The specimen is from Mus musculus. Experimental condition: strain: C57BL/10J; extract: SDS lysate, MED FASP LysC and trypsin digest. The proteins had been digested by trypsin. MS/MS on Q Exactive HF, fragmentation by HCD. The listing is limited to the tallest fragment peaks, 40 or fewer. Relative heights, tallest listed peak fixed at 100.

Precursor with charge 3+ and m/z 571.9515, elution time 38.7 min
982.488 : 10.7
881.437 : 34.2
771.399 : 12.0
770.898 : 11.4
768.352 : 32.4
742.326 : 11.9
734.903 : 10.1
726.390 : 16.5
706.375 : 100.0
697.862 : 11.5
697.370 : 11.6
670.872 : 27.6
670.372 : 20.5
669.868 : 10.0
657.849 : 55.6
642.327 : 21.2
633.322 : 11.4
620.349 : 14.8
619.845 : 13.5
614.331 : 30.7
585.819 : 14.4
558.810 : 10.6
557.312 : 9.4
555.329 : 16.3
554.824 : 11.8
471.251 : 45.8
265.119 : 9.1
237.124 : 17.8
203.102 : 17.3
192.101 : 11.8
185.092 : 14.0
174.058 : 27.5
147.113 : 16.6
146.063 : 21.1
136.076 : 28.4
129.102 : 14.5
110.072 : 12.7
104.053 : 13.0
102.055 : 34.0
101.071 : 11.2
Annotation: y_1 = 147.113, y_11(2+) = 557.312, y_12(2+) = 585.819, y_13(2+) = 614.331, y_14(2+) = 657.849, y_15(2+) = 706.375, y_15(3+) = 471.251, y_16(2+) = 770.898, b_1 = 174.058, y_1-H2O = 129.102, y_15-H2O(2+) = 697.370, y_15-NH3(2+) = 697.862, a_1 = 146.063, immonium E = 102.055, immonium M = 104.053, y_16(2+) 13C = 771.399
Possible sequences:
  [+42.0106]-MEPSGGGLGPGRGTRDK (90%)
Modifications: acetylation on the N-terminus
Calculated monoisotopic mass: 1712.8264 Da
Precursor error: +3.6 ppm
Intensity explained: 52%
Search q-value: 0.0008
Species: Mus musculus
Order taken from the database: G7-D16